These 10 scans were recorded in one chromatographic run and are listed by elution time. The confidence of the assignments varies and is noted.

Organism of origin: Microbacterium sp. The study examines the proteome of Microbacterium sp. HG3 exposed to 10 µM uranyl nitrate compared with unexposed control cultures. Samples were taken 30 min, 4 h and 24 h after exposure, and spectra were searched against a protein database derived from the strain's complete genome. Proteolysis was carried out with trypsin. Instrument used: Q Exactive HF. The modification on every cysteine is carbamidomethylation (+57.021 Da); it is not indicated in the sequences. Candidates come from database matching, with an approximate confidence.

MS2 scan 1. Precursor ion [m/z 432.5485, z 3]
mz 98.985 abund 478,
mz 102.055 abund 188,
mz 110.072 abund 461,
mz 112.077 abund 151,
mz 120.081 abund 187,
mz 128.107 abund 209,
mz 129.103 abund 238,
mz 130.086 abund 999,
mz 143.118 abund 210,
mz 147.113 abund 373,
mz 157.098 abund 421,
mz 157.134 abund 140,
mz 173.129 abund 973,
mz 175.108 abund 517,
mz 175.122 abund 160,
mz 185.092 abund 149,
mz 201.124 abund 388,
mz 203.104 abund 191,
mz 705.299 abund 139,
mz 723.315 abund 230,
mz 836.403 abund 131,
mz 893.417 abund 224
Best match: TTVTGIEM(+15.99)FH(+15.99)K [70%]
Marked peaks:
mz 98.985 abund 478 "unassigned",
mz 102.055 abund 188 "imm. E",
mz 110.072 abund 461 "imm. H",
mz 112.077 abund 151 "unassigned",
mz 120.081 abund 187 "imm. F",
mz 128.107 abund 209 "unassigned",
mz 129.103 abund 238 "y1-H2O",
mz 130.086 abund 999 "y1-NH3",
mz 143.118 abund 210 "unassigned",
mz 147.113 abund 373 "y1",
mz 157.098 abund 421 "unassigned",
mz 157.134 abund 140 "unassigned",
mz 173.129 abund 973 "internal TV-CO",
mz 175.108 abund 517 "a2",
mz 175.122 abund 160 "unassigned",
mz 185.092 abund 149 "b2-H2O",
mz 201.124 abund 388 "internal TV",
mz 203.104 abund 191 "b2",
mz 705.299 abund 139 "y5-H2O",
mz 723.315 abund 230 "y5",
mz 836.403 abund 131 "y6",
mz 893.417 abund 224 "y7"

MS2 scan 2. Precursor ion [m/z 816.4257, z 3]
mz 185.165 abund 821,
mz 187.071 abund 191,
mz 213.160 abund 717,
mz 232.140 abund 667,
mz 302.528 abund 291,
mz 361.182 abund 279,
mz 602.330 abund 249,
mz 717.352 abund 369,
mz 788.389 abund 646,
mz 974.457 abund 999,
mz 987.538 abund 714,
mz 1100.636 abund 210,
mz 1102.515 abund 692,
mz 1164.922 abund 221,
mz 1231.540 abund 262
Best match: VIVTKDETTIVEGAGEAEQIEGR at M+3 [90%]
Matched intensity: 53%
Marked peaks:
mz 185.165 abund 821 "a2",
mz 187.071 abund 191 "internal EG",
mz 213.160 abund 717 "b2",
mz 232.140 abund 667 "y2",
mz 302.528 abund 291 "unassigned",
mz 361.182 abund 279 "y3",
mz 602.330 abund 249 "y5",
mz 717.352 abund 369 "unassigned",
mz 788.389 abund 646 "unassigned",
mz 974.457 abund 999 "unassigned",
mz 987.538 abund 714 "b9",
mz 1100.636 abund 210 "b10",
mz 1102.515 abund 692 "unassigned",
mz 1164.922 abund 221 "unassigned",
mz 1231.540 abund 262 "unassigned"

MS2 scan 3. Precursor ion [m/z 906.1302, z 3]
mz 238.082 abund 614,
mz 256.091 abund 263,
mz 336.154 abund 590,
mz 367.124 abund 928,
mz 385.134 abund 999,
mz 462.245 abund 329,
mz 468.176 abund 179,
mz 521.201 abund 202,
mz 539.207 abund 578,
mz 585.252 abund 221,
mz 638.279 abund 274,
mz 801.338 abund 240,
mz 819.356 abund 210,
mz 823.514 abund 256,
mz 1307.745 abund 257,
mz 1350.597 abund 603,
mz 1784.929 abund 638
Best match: N(-17.03)GTEVTAYIPGEGHNLQEHSLVLVR [40%]
Marked peaks:
mz 238.082 abund 614 "b3-H2O",
mz 256.091 abund 263 "b3",
mz 336.154 abund 590 "internal TAY",
mz 367.124 abund 928 "b4-H2O",
mz 385.134 abund 999 "b4",
mz 462.245 abund 329 "unassigned",
mz 468.176 abund 179 "unassigned",
mz 521.201 abund 202 "unassigned",
mz 539.207 abund 578 "unassigned",
mz 585.252 abund 221 "b6",
mz 638.279 abund 274 "b7-H2O",
mz 801.338 abund 240 "b8-H2O",
mz 819.356 abund 210 "b8",
mz 823.514 abund 256 "y7",
mz 1307.745 abund 257 "y11",
mz 1350.597 abund 603 "unassigned",
mz 1784.929 abund 638 "y16"

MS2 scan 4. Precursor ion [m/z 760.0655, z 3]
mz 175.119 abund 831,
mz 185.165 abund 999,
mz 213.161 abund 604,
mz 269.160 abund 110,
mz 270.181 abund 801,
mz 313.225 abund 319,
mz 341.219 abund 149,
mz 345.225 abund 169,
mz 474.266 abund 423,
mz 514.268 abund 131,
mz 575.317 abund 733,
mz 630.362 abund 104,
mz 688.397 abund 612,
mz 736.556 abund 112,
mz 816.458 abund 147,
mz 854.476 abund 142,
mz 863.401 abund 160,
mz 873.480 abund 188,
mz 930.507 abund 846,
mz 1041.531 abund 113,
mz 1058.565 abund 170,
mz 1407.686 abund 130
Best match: LVGAPPGYIGYEQGGQLTEAVR at M+3 [99%]
Matched intensity: 91%
Marked peaks:
mz 175.119 abund 831 "y1",
mz 185.165 abund 999 "a2",
mz 213.161 abund 604 "b2",
mz 269.160 abund 110 "unassigned",
mz 270.181 abund 801 "b3",
mz 313.225 abund 319 "a4",
mz 341.219 abund 149 "b4",
mz 345.225 abund 169 "y3",
mz 474.266 abund 423 "y4",
mz 514.268 abund 131 "unassigned",
mz 575.317 abund 733 "y5",
mz 630.362 abund 104 "unassigned",
mz 688.397 abund 612 "y6",
mz 736.556 abund 112 "unassigned",
mz 816.458 abund 147 "y7",
mz 854.476 abund 142 "unassigned",
mz 863.401 abund 160 "unassigned",
mz 873.480 abund 188 "y8",
mz 930.507 abund 846 "y9",
mz 1041.531 abund 113 "y10-NH3",
mz 1058.565 abund 170 "y10",
mz 1407.686 abund 130 "y13"

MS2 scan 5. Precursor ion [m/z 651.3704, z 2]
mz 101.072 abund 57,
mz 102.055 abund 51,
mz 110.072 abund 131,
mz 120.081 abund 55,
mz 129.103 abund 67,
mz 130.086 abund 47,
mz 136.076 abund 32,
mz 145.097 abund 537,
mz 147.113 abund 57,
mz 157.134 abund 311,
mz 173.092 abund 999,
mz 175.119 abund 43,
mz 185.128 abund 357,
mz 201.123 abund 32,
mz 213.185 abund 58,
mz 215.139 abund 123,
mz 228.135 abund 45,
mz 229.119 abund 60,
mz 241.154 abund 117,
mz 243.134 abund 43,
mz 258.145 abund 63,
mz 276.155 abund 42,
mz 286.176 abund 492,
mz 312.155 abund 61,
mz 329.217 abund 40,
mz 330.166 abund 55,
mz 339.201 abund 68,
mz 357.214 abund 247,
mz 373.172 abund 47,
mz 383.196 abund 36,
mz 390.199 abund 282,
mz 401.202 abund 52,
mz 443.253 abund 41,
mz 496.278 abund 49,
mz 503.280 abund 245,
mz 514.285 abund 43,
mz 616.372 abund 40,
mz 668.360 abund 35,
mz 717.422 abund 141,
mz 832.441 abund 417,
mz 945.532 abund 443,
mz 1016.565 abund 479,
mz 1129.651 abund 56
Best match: TAIAIDTIINQ(+0.98)K [95%]
Matched intensity: 89%
Marked peaks:
mz 101.072 abund 57 "unassigned",
mz 102.055 abund 51 "unassigned",
mz 110.072 abund 131 "unassigned",
mz 120.081 abund 55 "unassigned",
mz 129.103 abund 67 "y1-H2O",
mz 130.086 abund 47 "y1-NH3",
mz 136.076 abund 32 "unassigned",
mz 145.097 abund 537 "a2",
mz 147.113 abund 57 "y1",
mz 157.134 abund 311 "internal AI-CO",
mz 173.092 abund 999 "b2",
mz 175.119 abund 43 "unassigned",
mz 185.128 abund 357 "internal AI",
mz 201.123 abund 32 "internal ID-CO",
mz 213.185 abund 58 "unassigned",
mz 215.139 abund 123 "internal TI",
mz 228.135 abund 45 "internal IN",
mz 229.119 abund 60 "internal ID",
mz 241.154 abund 117 "unassigned",
mz 243.134 abund 43 "unassigned",
mz 258.145 abund 63 "y2-H2O",
mz 276.155 abund 42 "y2",
mz 286.176 abund 492 "b3",
mz 312.155 abund 61 "internal IDT-H2O",
mz 329.217 abund 40 "a4",
mz 330.166 abund 55 "internal IDT",
mz 339.201 abund 68 "b4-H2O",
mz 357.214 abund 247 "b4",
mz 373.172 abund 47 "y3-NH3",
mz 383.196 abund 36 "unassigned",
mz 390.199 abund 282 "y3",
mz 401.202 abund 52 "internal AIDT",
mz 443.253 abund 41 "internal IDTI",
mz 496.278 abund 49 "unassigned",
mz 503.280 abund 245 "y4",
mz 514.285 abund 43 "unassigned",
mz 616.372 abund 40 "y5",
mz 668.360 abund 35 "b7-H2O",
mz 717.422 abund 141 "y6",
mz 832.441 abund 417 "y7",
mz 945.532 abund 443 "y8",
mz 1016.565 abund 479 "y9",
mz 1129.651 abund 56 "y10"

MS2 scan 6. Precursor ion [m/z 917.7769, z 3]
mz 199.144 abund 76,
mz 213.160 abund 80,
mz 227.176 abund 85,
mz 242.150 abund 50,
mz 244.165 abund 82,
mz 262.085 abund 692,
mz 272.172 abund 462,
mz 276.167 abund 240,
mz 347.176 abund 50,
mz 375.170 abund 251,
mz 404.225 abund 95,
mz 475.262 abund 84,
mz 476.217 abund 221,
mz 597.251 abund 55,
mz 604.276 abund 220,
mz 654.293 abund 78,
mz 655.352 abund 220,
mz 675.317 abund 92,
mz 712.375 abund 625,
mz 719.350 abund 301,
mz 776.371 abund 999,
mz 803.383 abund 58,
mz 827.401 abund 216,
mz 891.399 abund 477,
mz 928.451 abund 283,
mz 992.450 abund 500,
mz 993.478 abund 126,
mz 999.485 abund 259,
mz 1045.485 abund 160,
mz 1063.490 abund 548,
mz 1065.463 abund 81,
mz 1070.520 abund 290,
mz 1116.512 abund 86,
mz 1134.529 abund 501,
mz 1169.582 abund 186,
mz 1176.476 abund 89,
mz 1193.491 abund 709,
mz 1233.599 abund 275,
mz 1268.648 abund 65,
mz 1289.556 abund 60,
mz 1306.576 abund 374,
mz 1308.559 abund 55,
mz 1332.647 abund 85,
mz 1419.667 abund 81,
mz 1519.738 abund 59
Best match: NMITGAAQM(+31.99)DGAILVVAATDGPM(+15.99)AQTR [45%]; else NM(+31.99)ITGAAQMDGAILVVAATDGPM(+15.99)AQTR [35%]
Marked peaks, taking the likeliest candidate:
mz 199.144 abund 76 "internal VV",
mz 213.160 abund 80 "internal LV",
mz 227.176 abund 85 "internal IL",
mz 242.150 abund 50 "internal GAI",
mz 244.165 abund 82 "unassigned",
mz 262.085 abund 692 "unassigned",
mz 272.172 abund 462 "unassigned",
mz 276.167 abund 240 "y2",
mz 347.176 abund 50 "unassigned",
mz 375.170 abund 251 "unassigned",
mz 404.225 abund 95 "y3",
mz 475.262 abund 84 "y4",
mz 476.217 abund 221 "unassigned",
mz 597.251 abund 55 "unassigned",
mz 604.276 abund 220 "unassigned",
mz 654.293 abund 78 "unassigned",
mz 655.352 abund 220 "y6-CH4SO",
mz 675.317 abund 92 "unassigned",
mz 712.375 abund 625 "y7-CH4SO",
mz 719.350 abund 301 "y6",
mz 776.371 abund 999 "y7",
mz 803.383 abund 58 "unassigned",
mz 827.401 abund 216 "y8-CH4SO",
mz 891.399 abund 477 "y8",
mz 928.451 abund 283 "y9-CH4SO",
mz 992.450 abund 500 "y9",
mz 993.478 abund 126 "unassigned",
mz 999.485 abund 259 "y10-CH4SO",
mz 1045.485 abund 160 "unassigned",
mz 1063.490 abund 548 "y10",
mz 1065.463 abund 81 "unassigned",
mz 1070.520 abund 290 "y11-CH4SO",
mz 1116.512 abund 86 "y11-H2O",
mz 1134.529 abund 501 "y11",
mz 1169.582 abund 186 "unassigned",
mz 1176.476 abund 89 "b12-NH3",
mz 1193.491 abund 709 "b12",
mz 1233.599 abund 275 "y12",
mz 1268.648 abund 65 "unassigned",
mz 1289.556 abund 60 "b13-NH3",
mz 1306.576 abund 374 "b13",
mz 1308.559 abund 55 "unassigned",
mz 1332.647 abund 85 "y13",
mz 1419.667 abund 81 "b14",
mz 1519.738 abund 59 "unassigned"

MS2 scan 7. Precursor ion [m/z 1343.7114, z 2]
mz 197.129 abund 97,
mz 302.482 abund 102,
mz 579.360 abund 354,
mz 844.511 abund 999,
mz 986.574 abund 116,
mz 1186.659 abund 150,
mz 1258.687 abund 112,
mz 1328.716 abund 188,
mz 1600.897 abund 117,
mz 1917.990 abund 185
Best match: LTGSTPVITSEEAAAAAEAAPPAPPLPR at M+1 [55%]
Marked peaks:
mz 197.129 abund 97 "b2-H2O",
mz 302.482 abund 102 "unassigned",
mz 579.360 abund 354 "y5",
mz 844.511 abund 999 "y8",
mz 986.574 abund 116 "y10",
mz 1186.659 abund 150 "y12",
mz 1258.687 abund 112 "unassigned",
mz 1328.716 abund 188 "y14",
mz 1600.897 abund 117 "unassigned",
mz 1917.990 abund 185 "unassigned"

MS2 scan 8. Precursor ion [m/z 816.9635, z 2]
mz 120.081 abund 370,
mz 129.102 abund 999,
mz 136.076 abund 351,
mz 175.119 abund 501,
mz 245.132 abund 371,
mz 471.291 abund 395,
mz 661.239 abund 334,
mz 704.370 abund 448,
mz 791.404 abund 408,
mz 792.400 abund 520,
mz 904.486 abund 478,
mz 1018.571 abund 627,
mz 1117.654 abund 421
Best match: MLTVAVLISGTGSNLR at M+1 [90%]
Matched intensity: 44%
Marked peaks:
mz 120.081 abund 370 "unassigned",
mz 129.102 abund 999 "unassigned",
mz 136.076 abund 351 "unassigned",
mz 175.119 abund 501 "y1",
mz 245.132 abund 371 "b2",
mz 471.291 abund 395 "unassigned",
mz 661.239 abund 334 "unassigned",
mz 704.370 abund 448 "y7",
mz 791.404 abund 408 "y8",
mz 792.400 abund 520 "y8 isotope",
mz 904.486 abund 478 "y9",
mz 1018.571 abund 627 "unassigned",
mz 1117.654 abund 421 "unassigned"

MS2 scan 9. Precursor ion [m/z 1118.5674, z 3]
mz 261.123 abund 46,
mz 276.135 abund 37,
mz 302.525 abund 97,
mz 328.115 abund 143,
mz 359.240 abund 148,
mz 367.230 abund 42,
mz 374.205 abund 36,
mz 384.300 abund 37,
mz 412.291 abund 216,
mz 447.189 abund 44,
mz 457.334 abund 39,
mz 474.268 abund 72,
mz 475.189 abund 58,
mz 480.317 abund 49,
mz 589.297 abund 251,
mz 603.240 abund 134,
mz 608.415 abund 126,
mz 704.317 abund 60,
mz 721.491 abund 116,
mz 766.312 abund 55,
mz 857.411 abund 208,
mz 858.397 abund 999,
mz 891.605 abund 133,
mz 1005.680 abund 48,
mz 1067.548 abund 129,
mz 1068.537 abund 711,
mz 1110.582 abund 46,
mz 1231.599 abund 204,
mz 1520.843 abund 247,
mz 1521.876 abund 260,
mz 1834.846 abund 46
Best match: KLGIPVIGILDTNADPDDFQYPIPGN(+0.98)DDAIR [90%]
Matched intensity: 73%
Marked peaks:
mz 261.123 abund 46 "internal YP",
mz 276.135 abund 37 "internal FQ",
mz 302.525 abund 97 "unassigned",
mz 328.115 abund 143 "internal DPD",
mz 359.240 abund 148 "y3",
mz 367.230 abund 42 "unassigned",
mz 374.205 abund 36 "internal YPI",
mz 384.300 abund 37 "a4",
mz 412.291 abund 216 "b4",
mz 447.189 abund 44 "unassigned",
mz 457.334 abund 39 "unassigned",
mz 474.268 abund 72 "y4",
mz 475.189 abund 58 "unassigned",
mz 480.317 abund 49 "internal PVIGI",
mz 589.297 abund 251 "y5",
mz 603.240 abund 134 "internal PDDFQ",
mz 608.415 abund 126 "b6",
mz 704.317 abund 60 "y6",
mz 721.491 abund 116 "b7",
mz 766.312 abund 55 "unassigned",
mz 857.411 abund 208 "unassigned",
mz 858.397 abund 999 "y8",
mz 891.605 abund 133 "b9",
mz 1005.680 abund 48 "unassigned",
mz 1067.548 abund 129 "unassigned",
mz 1068.537 abund 711 "y10",
mz 1110.582 abund 46 "unassigned",
mz 1231.599 abund 204 "y11",
mz 1520.843 abund 247 "unassigned",
mz 1521.876 abund 260 "unassigned",
mz 1834.846 abund 46 "unassigned"

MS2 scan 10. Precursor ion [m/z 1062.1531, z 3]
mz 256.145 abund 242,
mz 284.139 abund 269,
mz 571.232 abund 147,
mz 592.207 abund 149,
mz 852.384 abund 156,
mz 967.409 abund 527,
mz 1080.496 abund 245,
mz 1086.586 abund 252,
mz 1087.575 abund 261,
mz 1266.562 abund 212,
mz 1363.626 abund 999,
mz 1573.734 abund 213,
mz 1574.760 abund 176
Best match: ALDGDEGPNTGGM(+15.99)GAYSPLPWLDEQFGSER at M+2 [55%]
Marked peaks:
mz 256.145 abund 242 "internal PW-CO",
mz 284.139 abund 269 "internal PW",
mz 571.232 abund 147 "unassigned",
mz 592.207 abund 149 "unassigned",
mz 852.384 abund 156 "y7",
mz 967.409 abund 527 "y8",
mz 1080.496 abund 245 "y9",
mz 1086.586 abund 252 "unassigned",
mz 1087.575 abund 261 "unassigned",
mz 1266.562 abund 212 "y10",
mz 1363.626 abund 999 "y11",
mz 1573.734 abund 213 "unassigned",
mz 1574.760 abund 176 "unassigned"